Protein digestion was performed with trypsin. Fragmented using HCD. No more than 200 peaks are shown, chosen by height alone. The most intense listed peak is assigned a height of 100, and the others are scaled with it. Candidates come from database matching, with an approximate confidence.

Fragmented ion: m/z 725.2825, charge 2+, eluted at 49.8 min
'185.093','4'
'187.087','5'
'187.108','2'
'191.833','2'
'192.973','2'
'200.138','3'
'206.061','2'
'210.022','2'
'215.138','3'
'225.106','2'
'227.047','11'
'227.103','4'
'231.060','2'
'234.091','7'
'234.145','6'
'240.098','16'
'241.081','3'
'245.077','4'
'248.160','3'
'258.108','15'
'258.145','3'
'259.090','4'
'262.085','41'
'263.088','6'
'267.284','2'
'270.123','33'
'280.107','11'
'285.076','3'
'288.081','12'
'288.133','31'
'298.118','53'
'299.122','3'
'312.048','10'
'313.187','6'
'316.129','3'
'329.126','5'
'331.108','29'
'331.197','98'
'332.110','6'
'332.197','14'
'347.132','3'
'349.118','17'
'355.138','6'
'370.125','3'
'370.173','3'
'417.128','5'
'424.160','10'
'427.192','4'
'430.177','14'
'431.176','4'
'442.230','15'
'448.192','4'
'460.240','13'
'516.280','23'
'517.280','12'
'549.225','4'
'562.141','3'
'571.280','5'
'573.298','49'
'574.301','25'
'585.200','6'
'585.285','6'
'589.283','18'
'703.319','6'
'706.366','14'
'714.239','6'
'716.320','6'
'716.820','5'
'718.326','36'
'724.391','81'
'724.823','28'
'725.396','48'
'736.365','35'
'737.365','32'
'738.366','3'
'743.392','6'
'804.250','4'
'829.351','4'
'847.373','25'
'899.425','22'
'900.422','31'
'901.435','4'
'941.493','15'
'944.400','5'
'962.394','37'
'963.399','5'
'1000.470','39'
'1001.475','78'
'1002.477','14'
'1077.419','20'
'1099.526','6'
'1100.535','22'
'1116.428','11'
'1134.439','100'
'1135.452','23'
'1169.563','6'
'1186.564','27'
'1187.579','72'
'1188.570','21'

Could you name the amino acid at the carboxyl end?
Lysine, symbol K.

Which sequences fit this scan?
EWGDDEEEQ[Deamidated]PSK, probability 0.99

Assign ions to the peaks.
- 1134.439: y10
- 331.197: y3
- 298.118: b2-H2O
- 962.394: y8
- 718.326: y6
- 288.133: a2
- 847.373: y7
- 1135.452: y10 M+1
- 1077.419: y9
- 589.283: y5
- 442.230: y4-H2O
- 332.197: y3 M+1
- 460.240: y4
- 288.081: internal-GDD
- 1116.428: y10-H2O
- 313.187: y3-H2O
- 714.239: b6-H2O
- 234.145: y2
- 355.138: b3-H2O
- 963.399: y8 M+1
- 417.128: internal-GDDE
- 829.351: y7-H2O
- 299.122: b2-H2O M+1
- 316.129: b2
Likely also present: TC[Carbamidomethyl]SVTYYGPSGQK (2+, m/z 724.33): b2 262.085, b3 349.118, y5 516.280, y6 573.298, y7 736.365, y8 899.425, y9 1000.470